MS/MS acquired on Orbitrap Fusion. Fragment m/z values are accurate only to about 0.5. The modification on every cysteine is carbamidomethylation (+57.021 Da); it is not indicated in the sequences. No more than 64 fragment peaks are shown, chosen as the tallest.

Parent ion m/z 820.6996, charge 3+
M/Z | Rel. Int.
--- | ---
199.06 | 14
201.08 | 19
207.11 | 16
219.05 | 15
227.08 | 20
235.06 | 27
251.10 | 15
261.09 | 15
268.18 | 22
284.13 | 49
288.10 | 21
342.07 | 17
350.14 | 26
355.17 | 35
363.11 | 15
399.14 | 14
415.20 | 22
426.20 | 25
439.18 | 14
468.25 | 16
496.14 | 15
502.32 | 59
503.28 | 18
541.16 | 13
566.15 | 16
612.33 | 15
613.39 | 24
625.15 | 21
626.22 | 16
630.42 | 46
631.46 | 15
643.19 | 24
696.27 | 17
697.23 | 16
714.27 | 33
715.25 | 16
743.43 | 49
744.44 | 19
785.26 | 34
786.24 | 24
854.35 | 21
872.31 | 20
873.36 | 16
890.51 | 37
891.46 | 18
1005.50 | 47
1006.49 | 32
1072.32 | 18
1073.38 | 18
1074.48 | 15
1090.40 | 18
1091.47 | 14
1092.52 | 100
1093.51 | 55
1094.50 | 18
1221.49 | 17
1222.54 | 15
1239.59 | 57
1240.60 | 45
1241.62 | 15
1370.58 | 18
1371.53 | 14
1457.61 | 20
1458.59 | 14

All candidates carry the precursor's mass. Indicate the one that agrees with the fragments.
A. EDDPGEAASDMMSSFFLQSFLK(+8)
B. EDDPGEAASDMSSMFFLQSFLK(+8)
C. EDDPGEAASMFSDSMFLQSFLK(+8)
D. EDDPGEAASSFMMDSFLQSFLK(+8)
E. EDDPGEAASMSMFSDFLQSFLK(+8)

The peptide is EDDPGEAASMSMFSDFLQSFLK(+8) (E). b and y ions matched in the spectrum: 10 for A, 10 for B, 12 for C, 12 for D and 17 for E.

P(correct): 99%
Marked peaks: 1092.52 y(9) | 502.32 y(4) | 1239.59 y(10) | 1093.51 y(9) iso1 | 743.43 y(6) | 1005.50 y(8) | 630.42 y(5) | 1240.60 y(10) iso1 | 890.51 y(7) | 785.26 b(8) | 714.27 b(7) | 1006.49 y(8) iso1 | 643.19 b(6) | 268.18 y(2) | 415.20 y(3) | 625.15 b(6)-H2O | 854.35 b(9)-H2O | 872.31 b(9) | 227.08 b(2)-H2O | 1457.61 y(12) | 744.44 y(6) iso1 | 503.28 y(4) iso1 | 1072.32 b(11)-H2O | 1370.58 y(11) | 891.46 y(7) iso1 | 1090.40 b(11) | 696.27 b(7)-H2O | 342.07 b(3)-H2O | 1221.49 b(12) | 715.25 b(7) iso1 | 612.33 y(5)-H2O | 631.46 y(5) iso1 | 1222.54 b(12) iso1 | 496.14 b(5)-H2O | 439.18 b(4)-H2O | 1091.47 b(11) iso1 | 1458.59 y(12) iso1 | 1371.53 y(11) iso1